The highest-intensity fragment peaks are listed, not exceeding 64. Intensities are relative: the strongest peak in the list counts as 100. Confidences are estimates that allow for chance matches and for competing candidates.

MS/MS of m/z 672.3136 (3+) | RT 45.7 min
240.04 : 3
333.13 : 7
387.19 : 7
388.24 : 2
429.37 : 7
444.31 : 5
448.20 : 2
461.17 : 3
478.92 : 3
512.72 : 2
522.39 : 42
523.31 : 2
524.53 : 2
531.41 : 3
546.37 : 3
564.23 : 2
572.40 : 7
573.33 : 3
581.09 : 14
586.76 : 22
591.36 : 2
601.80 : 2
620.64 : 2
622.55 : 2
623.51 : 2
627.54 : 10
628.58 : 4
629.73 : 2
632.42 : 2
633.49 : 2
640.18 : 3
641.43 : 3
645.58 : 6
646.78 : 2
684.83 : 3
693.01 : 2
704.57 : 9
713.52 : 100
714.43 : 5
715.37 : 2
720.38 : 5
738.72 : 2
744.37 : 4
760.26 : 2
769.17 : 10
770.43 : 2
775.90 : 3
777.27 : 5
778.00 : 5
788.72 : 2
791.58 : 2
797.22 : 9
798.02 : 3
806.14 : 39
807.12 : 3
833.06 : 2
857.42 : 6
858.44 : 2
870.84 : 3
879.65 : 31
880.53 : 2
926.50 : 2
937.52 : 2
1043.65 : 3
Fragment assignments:
546.37  y(6)
720.38  y(7)
857.42  y(8)
478.92  y(9)(2+)
1043.65  y(10)
522.39  y(10)(2+)
627.54  y(12)(2+)
713.52  y(14)(2+)
806.14  y(16)(2+)
879.65  y(17)(2+)
586.76  y(17)(3+)
704.57  y(14)-18(2+)
769.17  y(15)-17(2+)
387.19  b(3)-18
744.37  b(7)-18
581.09  y(17)-17(3+) or y(17)-18(3+)
797.22  y(16)-18(2+) or y(16)-17(2+)
858.44  y(8) M+1
Candidates:
- EQFGQDGPISVHC[Propionamide]SAGVGR [fair, 70%]
- anything else [speculative, 30%]

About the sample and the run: Species in the dataset: Mus musculus and Rattus norvegicus. Digestion of the proteins employed trypsin. Frag. method: CID. Fragment tolerance: 0.5 m/z.